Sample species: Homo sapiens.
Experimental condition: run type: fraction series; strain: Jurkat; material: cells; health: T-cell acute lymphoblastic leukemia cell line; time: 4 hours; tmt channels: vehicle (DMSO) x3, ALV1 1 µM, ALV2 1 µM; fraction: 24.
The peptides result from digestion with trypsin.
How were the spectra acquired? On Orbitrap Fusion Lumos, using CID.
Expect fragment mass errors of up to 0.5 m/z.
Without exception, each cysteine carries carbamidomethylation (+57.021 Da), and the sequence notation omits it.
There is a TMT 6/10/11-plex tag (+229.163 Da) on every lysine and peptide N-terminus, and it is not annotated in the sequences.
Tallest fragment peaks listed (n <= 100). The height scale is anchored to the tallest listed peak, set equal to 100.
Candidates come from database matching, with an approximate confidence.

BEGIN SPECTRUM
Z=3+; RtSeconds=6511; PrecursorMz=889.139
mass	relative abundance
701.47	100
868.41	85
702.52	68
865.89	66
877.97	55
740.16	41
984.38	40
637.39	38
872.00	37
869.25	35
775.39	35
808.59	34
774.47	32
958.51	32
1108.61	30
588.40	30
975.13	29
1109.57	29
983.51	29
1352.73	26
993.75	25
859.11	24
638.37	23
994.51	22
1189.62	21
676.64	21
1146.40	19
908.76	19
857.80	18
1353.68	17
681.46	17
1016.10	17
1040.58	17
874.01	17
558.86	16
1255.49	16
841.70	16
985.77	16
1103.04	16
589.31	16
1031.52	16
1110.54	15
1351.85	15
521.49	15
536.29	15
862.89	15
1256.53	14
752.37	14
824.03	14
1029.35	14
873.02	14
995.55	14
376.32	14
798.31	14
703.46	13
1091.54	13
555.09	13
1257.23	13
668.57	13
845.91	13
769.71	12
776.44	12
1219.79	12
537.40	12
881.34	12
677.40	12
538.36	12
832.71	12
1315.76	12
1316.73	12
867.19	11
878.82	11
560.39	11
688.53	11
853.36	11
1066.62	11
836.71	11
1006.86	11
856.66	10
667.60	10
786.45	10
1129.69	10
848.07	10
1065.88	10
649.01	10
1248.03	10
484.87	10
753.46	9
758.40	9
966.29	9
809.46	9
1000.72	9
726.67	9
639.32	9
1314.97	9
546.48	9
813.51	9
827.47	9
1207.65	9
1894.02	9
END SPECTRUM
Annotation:
  376.32 y1
  536.29 y2
  560.39 a4
  588.40 b4
  637.39 y3
  649.01 b12-H2O^2
  701.47 b5
  769.71 y12^2
  774.47 y4
  827.47 b16-H2O^2
  836.71 b16^2
  841.70 y14^2
  994.51 y6
  995.55 y6 iso1
  1065.88 b20^2
  1091.54 y7-NH3
  1108.61 y7
  1189.62 y8-H2O
  1207.65 y8
Top hit: TGSILPSVGSSVGSVNGYHTCK (prob. 99%)
Intensity explained: 21%
Bond coverage: 11 of 21
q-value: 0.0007
Organism: Homo sapiens
Precursor neutral mass: 2664.395 Da
Order not shown by the fragments: T1-I4, P6-V8, G9-S10, S11-S14, G17-Y18